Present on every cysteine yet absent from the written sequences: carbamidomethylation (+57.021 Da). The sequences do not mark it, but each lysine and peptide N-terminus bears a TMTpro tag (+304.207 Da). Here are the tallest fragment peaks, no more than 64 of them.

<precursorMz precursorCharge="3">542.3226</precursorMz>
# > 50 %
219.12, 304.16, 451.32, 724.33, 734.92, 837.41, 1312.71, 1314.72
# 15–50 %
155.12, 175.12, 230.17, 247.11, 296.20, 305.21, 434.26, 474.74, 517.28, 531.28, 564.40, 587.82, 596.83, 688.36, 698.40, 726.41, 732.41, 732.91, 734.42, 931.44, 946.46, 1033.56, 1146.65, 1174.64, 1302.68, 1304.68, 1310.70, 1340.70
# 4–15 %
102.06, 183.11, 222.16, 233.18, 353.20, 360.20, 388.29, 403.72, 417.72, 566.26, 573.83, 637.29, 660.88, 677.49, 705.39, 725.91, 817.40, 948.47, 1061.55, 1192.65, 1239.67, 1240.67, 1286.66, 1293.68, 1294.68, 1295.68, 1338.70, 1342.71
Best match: ERDENLLK, confident
Modifications: only the fixed ones
Monoisotopic mass: 1623.9441 Da
Bonds covered: 6 of 7
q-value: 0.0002
From protein: Mitochondrial genome maintenance exonuclease 1 (MGME1, Q9BQP7)
Protein positions: 195-202
Residues whose order the peaks leave open: R2-D3
Ions assigned: 451.32 is y1; 564.40 is y2; 931.44 is b5-NH3; 531.28 is b6^2; 474.74 is b5^2; 305.21 is intact tag; 1146.65 is a7; 688.36 is b3-NH3; 434.26 is b1; 1033.56 is a6; 587.82 is b7^2; 1174.64 is b7; 817.40 is b4-NH3; 353.20 is b3^2; 417.72 is b4^2; 948.47 is b5; 102.06 is imm E; 705.39 is b3; 677.49 is y3; 1061.55 is b6

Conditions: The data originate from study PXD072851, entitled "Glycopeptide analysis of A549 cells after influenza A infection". Conditions of this sample: organism: Homo sapiens; influenza A virus; strain: A549; material: cells; fraction: F14. Proteolysis was carried out with trypsin. Spectra were acquired by HCD fragmentation.